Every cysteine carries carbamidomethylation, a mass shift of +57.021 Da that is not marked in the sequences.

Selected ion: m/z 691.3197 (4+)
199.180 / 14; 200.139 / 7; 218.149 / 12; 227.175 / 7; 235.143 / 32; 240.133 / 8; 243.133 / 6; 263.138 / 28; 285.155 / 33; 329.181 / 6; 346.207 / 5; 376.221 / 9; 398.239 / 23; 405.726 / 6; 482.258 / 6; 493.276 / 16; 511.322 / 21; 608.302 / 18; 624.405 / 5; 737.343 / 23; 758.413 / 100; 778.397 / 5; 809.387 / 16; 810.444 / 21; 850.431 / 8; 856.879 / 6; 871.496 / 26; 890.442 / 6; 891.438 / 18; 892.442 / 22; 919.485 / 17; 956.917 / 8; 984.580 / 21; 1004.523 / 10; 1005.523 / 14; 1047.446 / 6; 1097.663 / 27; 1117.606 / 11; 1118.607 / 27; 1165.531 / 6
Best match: AVEEKIEWMESHQDAELEDFQAK [strong]
Formula: C120H180N30O43S | Mass error: -1.6 ppm | Share of listed intensity explained: 18% | Bond coverage: 8 of 22 | Source protein: Endoplasmic reticulum chaperone BIP (HSPA5, A0A671V0X6) | Residues: 603-625 | Measured neutral mass: 2761.250 Da | Order not shown by the fragments: A1-Q13, A15-E16, A22-K23
Peak annotations: 737.343 = y6; 608.302 = y5; 493.276 = y4; 218.149 = y2; 850.431 = y7; 956.917 = b16(2+); 200.139 = y2-H2O; 1165.531 = y10; 856.879 = b14(2+); 329.181 = y3-NH3; 346.207 = y3

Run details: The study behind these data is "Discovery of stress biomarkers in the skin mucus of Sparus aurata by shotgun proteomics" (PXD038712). Organism: Sparus aurata. Recorded for this sample: material: skin mucus; treatment: hypoxia. Digested with trypsin. Instrument for these spectra: Q Exactive.